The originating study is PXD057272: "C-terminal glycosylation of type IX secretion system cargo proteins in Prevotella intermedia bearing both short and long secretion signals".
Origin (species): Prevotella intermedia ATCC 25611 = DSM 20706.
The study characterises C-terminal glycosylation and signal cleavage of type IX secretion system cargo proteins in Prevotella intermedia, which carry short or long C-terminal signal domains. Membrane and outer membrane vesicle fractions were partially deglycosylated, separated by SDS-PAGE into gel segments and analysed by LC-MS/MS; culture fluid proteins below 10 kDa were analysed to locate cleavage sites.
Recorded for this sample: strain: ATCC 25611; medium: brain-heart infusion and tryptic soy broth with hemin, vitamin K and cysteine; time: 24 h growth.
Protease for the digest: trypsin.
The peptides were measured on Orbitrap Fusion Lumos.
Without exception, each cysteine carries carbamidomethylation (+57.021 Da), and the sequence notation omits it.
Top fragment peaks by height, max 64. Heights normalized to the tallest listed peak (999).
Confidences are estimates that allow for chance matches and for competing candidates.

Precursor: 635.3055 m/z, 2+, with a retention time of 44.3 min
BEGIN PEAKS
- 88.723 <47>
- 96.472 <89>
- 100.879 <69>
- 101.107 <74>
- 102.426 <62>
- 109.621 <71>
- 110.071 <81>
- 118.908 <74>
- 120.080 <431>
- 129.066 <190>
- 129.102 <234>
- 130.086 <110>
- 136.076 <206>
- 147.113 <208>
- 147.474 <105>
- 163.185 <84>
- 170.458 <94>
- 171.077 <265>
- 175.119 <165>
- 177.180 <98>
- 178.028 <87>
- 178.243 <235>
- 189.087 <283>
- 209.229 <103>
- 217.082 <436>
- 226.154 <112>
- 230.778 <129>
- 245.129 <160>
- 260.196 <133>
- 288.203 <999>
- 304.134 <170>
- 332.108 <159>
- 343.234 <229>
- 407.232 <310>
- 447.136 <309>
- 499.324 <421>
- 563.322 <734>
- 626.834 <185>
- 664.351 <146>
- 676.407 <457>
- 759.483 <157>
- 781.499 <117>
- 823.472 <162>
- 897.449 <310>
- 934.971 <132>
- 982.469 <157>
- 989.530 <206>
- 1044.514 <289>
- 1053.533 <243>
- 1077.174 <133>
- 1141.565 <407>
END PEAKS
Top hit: TDDDFLGVM[+15.9949]LK (near certain)
Theoretical neutral mass: 1268.5959 Da
Matched intensity: 49%
Fragment annotation: 101.107: imm(K), 120.080: imm(F), 129.102: y1-18, 130.086: y1-17, 147.113: y1, 189.087: a2, 217.082: b2, 260.196: y2, 304.134: GVM[+15.9949] internal, 332.108: b3, 343.234: y3-64, 407.232: y3, 447.136: b4, 499.324: y5-64, 563.322: y5, 676.407: y6, 823.472: y7, 989.530: y9-64, 1053.533: y9
Looks chimeric with: KPFYAPYDIR, charge 2, m/z 635.33; its peaks: 175.119: y1, 226.154: b2, 288.203: y2, 897.449: y7, 982.469: b8, 1044.514: y8, 1141.565: y9